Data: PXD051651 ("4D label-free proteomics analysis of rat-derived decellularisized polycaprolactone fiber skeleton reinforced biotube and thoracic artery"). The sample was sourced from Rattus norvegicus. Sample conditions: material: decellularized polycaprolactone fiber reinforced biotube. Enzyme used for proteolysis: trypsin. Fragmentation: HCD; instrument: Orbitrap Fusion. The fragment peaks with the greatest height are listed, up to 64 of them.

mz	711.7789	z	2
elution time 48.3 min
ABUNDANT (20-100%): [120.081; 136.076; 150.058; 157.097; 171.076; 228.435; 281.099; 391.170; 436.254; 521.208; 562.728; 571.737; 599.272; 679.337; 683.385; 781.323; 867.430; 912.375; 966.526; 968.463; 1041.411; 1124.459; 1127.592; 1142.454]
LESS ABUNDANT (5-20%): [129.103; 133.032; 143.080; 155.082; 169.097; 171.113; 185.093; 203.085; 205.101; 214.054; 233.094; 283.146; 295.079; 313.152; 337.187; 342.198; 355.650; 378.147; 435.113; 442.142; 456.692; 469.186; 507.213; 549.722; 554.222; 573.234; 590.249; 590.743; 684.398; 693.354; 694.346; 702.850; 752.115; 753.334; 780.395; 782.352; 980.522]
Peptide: PSQMEHAMETMM
Est. probability: 99%
Modified residues: none | Precursor mass error: -1.1 ppm | Explained intensity: 52% | Cleavages seen: 9 of 11 | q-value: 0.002 | Cleavage: one end was not made by the enzyme
Identified fragments:
ion	m/z
y1	150.058
a2	157.097
b2	185.093
internal-AM	203.085
internal-TM-CO	205.101
internal-TM	233.094
y2	281.099
b3	313.152
b6++	355.650
b7++	391.170
b8++	456.692
internal-MEHA	469.186
b9++	521.208
b10-H2O++	562.728
b10++	571.737
b5	573.234
a7	753.334
b7	781.323
b8	912.375
b9	1041.411
b10-H2O	1124.459
b10	1142.454